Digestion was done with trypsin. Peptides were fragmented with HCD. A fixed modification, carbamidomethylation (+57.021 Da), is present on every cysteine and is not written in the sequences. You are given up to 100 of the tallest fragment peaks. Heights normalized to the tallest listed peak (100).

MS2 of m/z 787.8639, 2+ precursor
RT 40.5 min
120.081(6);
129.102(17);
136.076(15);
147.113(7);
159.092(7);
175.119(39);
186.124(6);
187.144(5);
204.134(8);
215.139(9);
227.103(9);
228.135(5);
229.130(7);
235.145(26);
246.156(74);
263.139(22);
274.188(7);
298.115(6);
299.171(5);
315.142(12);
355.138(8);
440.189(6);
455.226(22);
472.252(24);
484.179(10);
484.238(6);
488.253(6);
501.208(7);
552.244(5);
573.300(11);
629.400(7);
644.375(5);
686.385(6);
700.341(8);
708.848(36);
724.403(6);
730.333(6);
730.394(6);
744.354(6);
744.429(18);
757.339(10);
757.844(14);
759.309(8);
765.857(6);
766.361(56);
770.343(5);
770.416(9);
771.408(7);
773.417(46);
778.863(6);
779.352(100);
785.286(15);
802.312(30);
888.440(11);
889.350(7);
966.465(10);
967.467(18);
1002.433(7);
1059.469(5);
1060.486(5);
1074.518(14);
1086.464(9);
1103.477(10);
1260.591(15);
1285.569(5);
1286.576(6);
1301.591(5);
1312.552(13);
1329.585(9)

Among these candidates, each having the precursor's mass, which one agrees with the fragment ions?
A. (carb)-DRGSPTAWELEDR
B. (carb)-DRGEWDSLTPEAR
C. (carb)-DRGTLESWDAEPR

B

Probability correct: 99%
Annotation: 159.092 immonium W, 175.119 y1, 187.144 int LT-CO, 215.139 int LT, 227.103 int PE, 229.130 y2-NH3, 246.156 y2, 298.115 b2-NH3, 315.142 b2, 355.138 b3-NH3, 455.226 y4-NH3, 472.252 y4, 484.179 b4-NH3, 501.208 b4, 552.244 b9++, 573.300 y5, 686.385 y6, 700.341 y12-NH3++, 708.848 y12++, 773.417 y7, 778.863 precursor-H2O++, 779.352 precursor-NH3++, 785.286 b6-NH3, 802.312 b6, 888.440 y8, 889.350 b7, 1002.433 b8, 1074.518 y9, 1103.477 b9, 1260.591 y11, 1312.552 b11-NH3, 1329.585 b11